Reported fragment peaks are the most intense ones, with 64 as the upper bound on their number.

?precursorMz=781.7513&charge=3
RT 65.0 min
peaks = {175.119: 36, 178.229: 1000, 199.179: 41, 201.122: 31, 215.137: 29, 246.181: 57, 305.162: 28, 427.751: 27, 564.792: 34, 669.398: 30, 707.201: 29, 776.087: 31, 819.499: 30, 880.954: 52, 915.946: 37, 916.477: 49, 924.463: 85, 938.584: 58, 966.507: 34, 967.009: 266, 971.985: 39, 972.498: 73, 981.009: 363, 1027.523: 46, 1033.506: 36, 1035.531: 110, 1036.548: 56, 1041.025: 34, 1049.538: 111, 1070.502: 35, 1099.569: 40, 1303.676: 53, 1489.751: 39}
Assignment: RLGIQTVAVYSDADRDSLHVK (90%)
Mods: none
Elemental formula: C101H167N31O33
Monoisotopic mass: 2342.2343 Da
Precursor error: -0.9 ppm
Share of listed intensity explained: 36%
Backbone bonds with an ion: 8 of 20
Assignments:
mz,ion
246.181,y2
427.751,y7(2+)
669.398,b6
776.087,precursor-NH3(3+)
880.954,b16(2+)
915.946,b17-NH3(2+)
924.463,b17(2+)
938.584,b9
971.985,b18-H2O(2+)
972.498,b18-NH3(2+)
981.009,b18(2+)
1041.025,b19-NH3(2+)
1049.538,b19(2+)
1303.676,b12
1489.751,b14

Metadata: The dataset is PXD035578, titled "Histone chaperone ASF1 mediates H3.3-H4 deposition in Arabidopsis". Species: Arabidopsis thaliana. The digesting enzyme was trypsin. Fragmentation | HCD.